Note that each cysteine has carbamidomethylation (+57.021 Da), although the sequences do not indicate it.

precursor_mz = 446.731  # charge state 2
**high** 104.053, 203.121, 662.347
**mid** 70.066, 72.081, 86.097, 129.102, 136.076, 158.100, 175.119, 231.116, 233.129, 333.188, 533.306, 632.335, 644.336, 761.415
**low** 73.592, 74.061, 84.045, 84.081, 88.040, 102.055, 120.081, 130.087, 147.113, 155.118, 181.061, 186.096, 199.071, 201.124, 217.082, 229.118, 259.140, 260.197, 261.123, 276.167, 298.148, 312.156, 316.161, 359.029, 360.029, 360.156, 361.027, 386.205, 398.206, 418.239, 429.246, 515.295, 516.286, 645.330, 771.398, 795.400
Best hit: MVESLGTR
Conf.: 99%
Molecular formula: C36H65N11O13S | Explained intensity: 73% | Bond coverage: 6 of 7 | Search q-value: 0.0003 | Protein match: Hypoxanthine phosphoribosyltransferase (hpt, D8E030) | Location: 114-121 | Neutral mass: 891.447 Da | Residues whose order the peaks leave open: S4-L5
Interpreted peaks: [(72.081, "V immonium"), (74.061, "T immonium"), (84.045, "E-H2O immonium"), (86.097, "L/I immonium"), (102.055, "E immonium"), (104.053, "M immonium"), (175.119, "y1"), (199.071, "int(ES-H2O)"), (201.124, "int(SL)"), (203.121, "a2"), (217.082, "int(ES)"), (229.118, "int(VE)"), (231.116, "b2"), (259.140, "y2-NH3"), (276.167, "y2"), (316.161, "y3-NH3"), (333.188, "y3"), (360.156, "b3"), (429.246, "y4-NH3"), (515.295, "y5-H2O"), (533.306, "y5"), (644.336, "y6-H2O"), (662.347, "y6"), (761.415, "y7")]

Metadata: Sample species: Segatella baroniae B14. Conditions of this sample: strain: B14; material: cells; medium: M2-B. Peptides were generated by digestion with trypsin. Fragment spectra were generated by HCD and measured on Q Exactive HF.